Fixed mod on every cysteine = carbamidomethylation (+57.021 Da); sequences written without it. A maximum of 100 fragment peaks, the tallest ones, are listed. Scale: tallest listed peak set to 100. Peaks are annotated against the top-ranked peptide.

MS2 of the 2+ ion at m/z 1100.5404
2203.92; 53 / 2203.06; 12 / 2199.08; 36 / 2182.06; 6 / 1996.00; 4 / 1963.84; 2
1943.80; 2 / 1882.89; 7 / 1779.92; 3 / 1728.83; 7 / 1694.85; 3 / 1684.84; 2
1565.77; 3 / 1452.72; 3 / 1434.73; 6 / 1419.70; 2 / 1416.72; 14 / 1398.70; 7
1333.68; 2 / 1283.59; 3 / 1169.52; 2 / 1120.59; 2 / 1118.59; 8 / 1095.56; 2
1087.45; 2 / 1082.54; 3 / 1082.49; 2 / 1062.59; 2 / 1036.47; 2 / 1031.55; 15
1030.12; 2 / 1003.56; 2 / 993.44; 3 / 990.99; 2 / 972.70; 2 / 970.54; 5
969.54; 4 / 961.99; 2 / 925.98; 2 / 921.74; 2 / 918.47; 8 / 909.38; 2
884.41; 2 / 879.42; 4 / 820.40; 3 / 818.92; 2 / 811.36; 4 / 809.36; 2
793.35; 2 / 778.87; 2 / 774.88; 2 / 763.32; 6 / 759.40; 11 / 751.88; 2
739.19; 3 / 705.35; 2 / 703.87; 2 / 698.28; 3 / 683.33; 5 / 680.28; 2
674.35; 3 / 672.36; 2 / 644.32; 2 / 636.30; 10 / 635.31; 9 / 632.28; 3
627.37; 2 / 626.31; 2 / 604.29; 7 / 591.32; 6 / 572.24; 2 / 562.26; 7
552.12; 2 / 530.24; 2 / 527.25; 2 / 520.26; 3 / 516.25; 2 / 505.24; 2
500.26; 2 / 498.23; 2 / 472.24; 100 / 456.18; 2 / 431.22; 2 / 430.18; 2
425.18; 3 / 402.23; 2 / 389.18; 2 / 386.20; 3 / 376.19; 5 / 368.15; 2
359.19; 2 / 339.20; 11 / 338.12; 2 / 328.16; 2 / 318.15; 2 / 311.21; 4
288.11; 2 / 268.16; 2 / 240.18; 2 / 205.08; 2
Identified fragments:
ion	m/z
y2 +AD	205.08
y5 +PGI	472.24
y6 +Y	635.31
y11	1082.49
y12 +S	1169.52
b5	591.32
b6 +N	705.35
b8 +NV	918.47
b9 +L	1031.55
b10 +S	1118.59
b13 +GGT	1333.68
b14 +T	1434.73
b15 +M	1565.77
b16 +Y	1728.83
b18 +PG	1882.89
b19 +I	1996.00
b3-H2O	339.20
b14-H2O	1416.72
b15-NH3 2+	774.88
a9	1003.56
int(YPG)	318.15
Interpretation: KDLYANNVLSGGTTMYPGIAD
Probability correct: 90%
Mods: none | Error: +6.6 ppm | Matched intensity: 40% | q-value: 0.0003 | Observed mass: 2199.066 Da | Peptide ends: one end was not made by the enzyme | Stretches of unproven order: K1-A5, N7-V8, G11-T13, P17-G18, A20-D21

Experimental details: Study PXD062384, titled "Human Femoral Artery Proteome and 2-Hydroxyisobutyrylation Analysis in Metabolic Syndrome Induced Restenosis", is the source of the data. In terms of species, the sample is from Homo sapiens. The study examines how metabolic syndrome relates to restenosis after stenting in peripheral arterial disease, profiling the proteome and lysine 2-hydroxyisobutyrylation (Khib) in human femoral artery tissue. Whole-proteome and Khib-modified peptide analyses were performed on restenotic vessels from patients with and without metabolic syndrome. For digestion, trypsin was used. The instrument in this experiment was timsTOF Pro. Peaks come from MaxQuant's processed lists, in which most multiply charged fragments are given as 1+.